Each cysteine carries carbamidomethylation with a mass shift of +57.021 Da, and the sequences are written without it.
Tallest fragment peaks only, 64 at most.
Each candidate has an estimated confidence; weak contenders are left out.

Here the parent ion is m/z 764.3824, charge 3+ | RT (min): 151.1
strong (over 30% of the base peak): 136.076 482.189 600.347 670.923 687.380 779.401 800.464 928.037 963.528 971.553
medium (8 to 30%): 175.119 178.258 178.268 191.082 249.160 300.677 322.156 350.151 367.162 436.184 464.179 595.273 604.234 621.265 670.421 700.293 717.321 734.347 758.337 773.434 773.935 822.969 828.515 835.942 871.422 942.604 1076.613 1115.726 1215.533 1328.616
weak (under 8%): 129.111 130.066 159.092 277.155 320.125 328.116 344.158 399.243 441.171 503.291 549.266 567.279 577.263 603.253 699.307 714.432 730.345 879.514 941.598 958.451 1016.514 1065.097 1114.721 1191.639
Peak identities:
m/z 175.119: y1
m/z 503.291: y4
m/z 600.347: y5
m/z 300.677: y5^2+
m/z 687.380: y6
m/z 800.464: y7
m/z 963.528: y8
m/z 1076.613: y9
m/z 1191.639: y10
m/z 779.401: y14^2+
m/z 835.942: y15^2+
m/z 344.158: b4
m/z 621.265: b6
m/z 734.347: b7
m/z 1215.533: b12
m/z 1328.616: b13
m/z 441.171: b5-17
m/z 603.253: b6-18
m/z 604.234: b6-17
m/z 717.321: b7-17
m/z 249.160: int(YL-28)
m/z 277.155: int(YL)
m/z 328.116: int(PDD)
m/z 367.162: int(PGPD)
m/z 482.189: int(PGPDD)
m/z 595.273: int(PGPDDI)
m/z 136.076: immonium Y
Plausible peptides:
1. SANANYLPGPDDIYISPSQIR, 0.99
Modifications: none
Share of listed intensity explained: 55%
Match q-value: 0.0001
Source protein: Transcription termination factor Rho (rho, Q2K2R9)
Protein positions: 70-90
Protein's organism: Rhizobium etli
Neutral mass: 2290.125 Da
Order taken from the database: S1-A4, N5-Y6, P8-D11, S18-I20

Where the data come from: The biological source of the sample is Rhizobium etli CFN 42. Recorded for this sample: strain: CFN42; material: free-living cells; setting: free-living culture; time: 6 h growth; medium: minimal medium with ammonium chloride and succinate. enzyme=trypsin. Instrument: LTQ, HCD.